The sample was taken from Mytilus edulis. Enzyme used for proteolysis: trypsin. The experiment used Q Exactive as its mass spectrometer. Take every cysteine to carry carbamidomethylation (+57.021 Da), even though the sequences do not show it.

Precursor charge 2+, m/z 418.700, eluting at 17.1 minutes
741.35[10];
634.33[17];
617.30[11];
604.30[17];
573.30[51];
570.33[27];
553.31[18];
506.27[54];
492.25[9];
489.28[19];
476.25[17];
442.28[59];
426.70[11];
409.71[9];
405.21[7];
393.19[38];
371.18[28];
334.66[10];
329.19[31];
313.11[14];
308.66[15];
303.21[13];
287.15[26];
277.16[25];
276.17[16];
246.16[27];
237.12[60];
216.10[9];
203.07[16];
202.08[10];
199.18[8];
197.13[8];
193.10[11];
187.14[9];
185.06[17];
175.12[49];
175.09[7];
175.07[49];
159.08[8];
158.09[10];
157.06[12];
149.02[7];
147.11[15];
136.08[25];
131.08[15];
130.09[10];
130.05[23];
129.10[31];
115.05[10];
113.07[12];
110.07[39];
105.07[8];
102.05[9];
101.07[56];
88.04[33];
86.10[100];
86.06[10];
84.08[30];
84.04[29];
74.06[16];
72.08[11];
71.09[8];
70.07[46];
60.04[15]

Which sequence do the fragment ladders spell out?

Precursor: m/z 418.700; charge: 2+; neutral mass: 835.385 Da.

Reading from the C-terminal end, the y series starts at water plus a proton (19.018):
y1 175.12: +156.10 = R
y2 246.16: +71.04 = A
y3 393.19: +147.03 = M(+15.99)
y4 506.27: +113.08 = L/I
y5 634.33: +128.06 = Q
MH+ - last y ion: 202.06 = perhaps A + M, or D + S (order unknown)

These steps get as far as [gap 202.06]QLM[Oxidation]AR, leaving the gaps open. I and L are not distinguished.

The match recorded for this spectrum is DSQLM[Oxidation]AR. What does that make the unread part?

The gap of 202.06 is DS, calculated 202.059.
Peptide mass: 835.386 Da (calculated).

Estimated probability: 99%
Annotated peaks: 60.04 S immonium; 84.04 Q-NH3 immonium; 86.10 L/I immonium; 88.04 a1; 101.07 Q immonium; 158.09 y1-NH3; 175.07 a2; 175.12 y1; 185.06 b2-H2O; 203.07 b2; 246.16 y2; 313.11 b3-H2O; 329.19 y3-CH4SO; 393.19 y3; 442.28 y4-CH4SO; 506.27 y4; 570.33 y5-CH4SO; 617.30 y5-NH3; 634.33 y5